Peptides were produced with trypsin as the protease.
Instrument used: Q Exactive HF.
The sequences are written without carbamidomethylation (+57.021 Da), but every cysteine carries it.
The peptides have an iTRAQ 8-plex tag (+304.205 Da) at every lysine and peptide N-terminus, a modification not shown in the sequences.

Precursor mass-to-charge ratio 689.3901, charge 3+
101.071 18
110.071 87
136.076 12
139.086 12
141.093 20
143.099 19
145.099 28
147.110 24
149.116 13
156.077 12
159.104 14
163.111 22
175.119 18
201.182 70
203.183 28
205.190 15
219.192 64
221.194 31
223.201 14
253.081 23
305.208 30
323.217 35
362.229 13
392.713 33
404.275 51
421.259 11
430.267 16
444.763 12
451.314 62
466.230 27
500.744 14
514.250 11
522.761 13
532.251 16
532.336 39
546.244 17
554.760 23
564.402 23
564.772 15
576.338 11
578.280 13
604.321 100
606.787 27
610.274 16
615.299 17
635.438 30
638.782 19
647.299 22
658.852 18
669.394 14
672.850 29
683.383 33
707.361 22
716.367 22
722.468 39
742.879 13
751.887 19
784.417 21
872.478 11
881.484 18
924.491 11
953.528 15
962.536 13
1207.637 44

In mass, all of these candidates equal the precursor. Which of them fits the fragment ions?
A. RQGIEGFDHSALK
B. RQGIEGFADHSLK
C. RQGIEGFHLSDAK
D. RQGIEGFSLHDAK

Option A. Compare the matched b and y ions: 11 for A, 4 for B, 2 for C and 2 for D.

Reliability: 0.99
Assigned peaks:
mz,ion
101.071,imm Q
110.071,imm H
421.259,y5-H2O(2+)
430.267,y5(2+)
444.763,b5(2+)
451.314,y1
564.402,y2
604.321,b8(2+)
635.438,y3
672.850,b9(2+)
683.383,p-H2O(3+)
707.361,b10-H2O(2+)
716.367,b10(2+)
722.468,y4
742.879,b11-H2O(2+)
751.887,b11(2+)
1207.637,b8